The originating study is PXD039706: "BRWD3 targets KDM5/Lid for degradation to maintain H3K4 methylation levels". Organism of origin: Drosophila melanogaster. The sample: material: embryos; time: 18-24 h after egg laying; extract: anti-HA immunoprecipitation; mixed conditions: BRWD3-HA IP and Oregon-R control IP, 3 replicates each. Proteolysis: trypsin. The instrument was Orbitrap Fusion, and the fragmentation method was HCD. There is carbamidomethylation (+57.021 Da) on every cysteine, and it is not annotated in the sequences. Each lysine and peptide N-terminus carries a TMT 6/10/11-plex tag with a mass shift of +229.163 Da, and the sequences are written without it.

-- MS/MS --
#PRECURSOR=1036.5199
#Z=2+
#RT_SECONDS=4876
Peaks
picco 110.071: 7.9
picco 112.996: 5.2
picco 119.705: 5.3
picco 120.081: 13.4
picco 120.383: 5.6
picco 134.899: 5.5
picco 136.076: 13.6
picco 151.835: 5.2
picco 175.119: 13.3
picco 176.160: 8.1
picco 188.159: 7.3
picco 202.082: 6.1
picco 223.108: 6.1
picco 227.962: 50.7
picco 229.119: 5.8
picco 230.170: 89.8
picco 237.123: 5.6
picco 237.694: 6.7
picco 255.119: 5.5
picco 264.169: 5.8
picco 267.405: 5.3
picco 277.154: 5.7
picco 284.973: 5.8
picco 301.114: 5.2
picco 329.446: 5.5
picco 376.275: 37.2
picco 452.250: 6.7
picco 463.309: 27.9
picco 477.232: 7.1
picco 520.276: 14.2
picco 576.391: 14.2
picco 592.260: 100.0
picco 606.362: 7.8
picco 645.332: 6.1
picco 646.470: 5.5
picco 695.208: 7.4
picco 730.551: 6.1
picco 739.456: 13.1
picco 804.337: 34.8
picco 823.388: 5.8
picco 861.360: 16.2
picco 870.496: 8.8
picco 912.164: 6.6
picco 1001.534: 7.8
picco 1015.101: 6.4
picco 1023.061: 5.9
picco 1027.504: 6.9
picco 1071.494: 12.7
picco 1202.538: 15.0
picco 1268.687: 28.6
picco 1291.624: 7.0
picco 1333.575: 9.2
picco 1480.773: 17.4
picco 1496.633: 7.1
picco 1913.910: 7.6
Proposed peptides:
  SCDPDGPLMMYISK (high)
Modifications: only the fixed ones
Calculated mass: 2071.0194 Da
Precursor mass error: +2.8 ppm
Bonds covered: 10 of 13
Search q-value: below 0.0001
Organism: Drosophila melanogaster
Neutral mass: 2071.025 Da
Order not shown by the fragments: S1-C2, P4-D5, P7-L8
Ion assignments: {"y1 +K": 376.275, "y2 +S": 463.309, "y3 +I": 576.391, "y4 +Y": 739.456, "y5 +M": 870.496, "y6 +M": 1001.534, "y9 +GPL": 1268.687, "y11 +PD": 1480.773, "b2 +SC": 477.232, "b3 +D": 592.260, "b5 +PD": 804.337, "b6 +G": 861.360, "b8 +PL": 1071.494, "b9 +M": 1202.538, "b10 +M": 1333.575, "b11 +Y": 1496.633, "prec-H2O++": 1027.504, "int YI": 277.154, "imm. Y": 136.076, "cleaved tag": 230.170}